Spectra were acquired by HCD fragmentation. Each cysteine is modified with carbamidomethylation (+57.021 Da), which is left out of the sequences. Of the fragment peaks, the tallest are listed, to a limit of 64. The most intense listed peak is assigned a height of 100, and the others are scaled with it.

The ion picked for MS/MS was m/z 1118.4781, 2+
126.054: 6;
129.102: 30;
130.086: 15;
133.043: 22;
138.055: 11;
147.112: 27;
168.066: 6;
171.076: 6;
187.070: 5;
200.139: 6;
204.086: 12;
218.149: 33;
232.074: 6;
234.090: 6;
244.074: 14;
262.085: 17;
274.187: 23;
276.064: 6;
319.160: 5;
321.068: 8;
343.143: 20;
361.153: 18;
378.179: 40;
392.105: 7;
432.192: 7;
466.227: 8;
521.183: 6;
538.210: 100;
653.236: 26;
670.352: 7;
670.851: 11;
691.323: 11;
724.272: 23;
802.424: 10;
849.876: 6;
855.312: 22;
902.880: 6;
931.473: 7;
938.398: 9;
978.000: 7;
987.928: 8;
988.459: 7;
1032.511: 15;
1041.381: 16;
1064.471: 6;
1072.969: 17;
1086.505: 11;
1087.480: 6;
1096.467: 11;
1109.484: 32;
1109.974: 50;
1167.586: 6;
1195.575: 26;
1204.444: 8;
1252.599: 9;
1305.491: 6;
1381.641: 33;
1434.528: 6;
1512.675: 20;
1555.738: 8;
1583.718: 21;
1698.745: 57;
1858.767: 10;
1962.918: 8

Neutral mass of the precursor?
2234.942 Da, which is the difference m/z − 1.00728 multiplied by 2.

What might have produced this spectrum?
  CTVATLRETYGEMADCCAK (confidence 99%)

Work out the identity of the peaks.
129.102 is y1-H2O | 130.086 is y1-NH3 | 133.043 is a1 | 147.112 is y1 | 187.070 is GE internal | 200.139 is y2-H2O | 218.149 is y2 | 232.074 is CA internal | 234.090 is a2 | 244.074 is b2-H2O | 262.085 is b2 | 276.064 is DC internal | 321.068 is CC internal | 343.143 is b3-H2O | 361.153 is b3 | 378.179 is y3 | 392.105 is CCA internal | 432.192 is b4 | 538.210 is y4 | 653.236 is y5 | 691.323 is b12++ | 724.272 is y6 | 802.424 is b7 | 849.876 is b15++ | 855.312 is y7 | 902.880 is y15++ | 931.473 is b8 | 938.398 is y16++ | 987.928 is y17++ | 1032.511 is b9 | 1041.381 is y9 | 1109.484 is prec-H2O++ | 1109.974 is prec-NH3++ | 1167.586 is a10 | 1195.575 is b10 | 1204.444 is y10 | 1252.599 is b11 | 1305.491 is y11 | 1381.641 is b12 | 1434.528 is y12 | 1512.675 is b13 | 1583.718 is b14 | 1698.745 is b15 | 1858.767 is b16

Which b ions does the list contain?
b2, b3, b4, b7, b8, b9, b10, b11, b12, b13, b14, b15 and b16.